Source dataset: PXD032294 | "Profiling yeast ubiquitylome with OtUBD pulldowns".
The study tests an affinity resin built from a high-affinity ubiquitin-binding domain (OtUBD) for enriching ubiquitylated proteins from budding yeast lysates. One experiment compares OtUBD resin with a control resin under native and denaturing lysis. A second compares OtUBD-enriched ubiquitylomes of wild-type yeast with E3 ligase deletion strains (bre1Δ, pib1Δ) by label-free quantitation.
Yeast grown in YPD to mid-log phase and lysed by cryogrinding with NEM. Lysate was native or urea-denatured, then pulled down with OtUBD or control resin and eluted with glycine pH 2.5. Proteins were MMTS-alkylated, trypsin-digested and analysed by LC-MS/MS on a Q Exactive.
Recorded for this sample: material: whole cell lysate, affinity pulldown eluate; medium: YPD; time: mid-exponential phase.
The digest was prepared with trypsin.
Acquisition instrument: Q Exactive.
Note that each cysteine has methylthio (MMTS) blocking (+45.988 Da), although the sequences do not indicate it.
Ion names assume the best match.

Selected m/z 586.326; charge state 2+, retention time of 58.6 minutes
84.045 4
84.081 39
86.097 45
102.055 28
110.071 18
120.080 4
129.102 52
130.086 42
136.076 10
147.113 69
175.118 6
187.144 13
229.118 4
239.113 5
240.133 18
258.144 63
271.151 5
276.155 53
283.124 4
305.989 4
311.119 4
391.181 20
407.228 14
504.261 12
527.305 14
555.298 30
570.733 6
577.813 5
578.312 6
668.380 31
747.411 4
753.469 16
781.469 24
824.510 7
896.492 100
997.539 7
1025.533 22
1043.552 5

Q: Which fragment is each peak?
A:
mz,ion
84.045,E-H2O immonium
84.081,K-NH3 immonium
86.097,L/I immonium
102.055,E immonium
129.102,y1-H2O
130.086,y1-NH3
147.113,y1
229.118,LD internal
258.144,y2-H2O
271.151,b2
276.155,y2
391.181,y3
504.261,y4
527.305,a5
555.298,b5
577.813,p-NH3++
578.312,p-NH3++ isotope
668.380,b6
753.469,a7
781.469,b7
896.492,b8
997.539,a9
1025.533,b9

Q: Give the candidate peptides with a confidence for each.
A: NRGNILLDEK (99%)

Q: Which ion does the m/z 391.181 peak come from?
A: That peak, m/z 391.181, is y3: the last 3 residues (DEK), charge 1+.

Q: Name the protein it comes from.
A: Arrestin-related trafficking adapter 6 (ALY1, P36117), residues 439 to 448.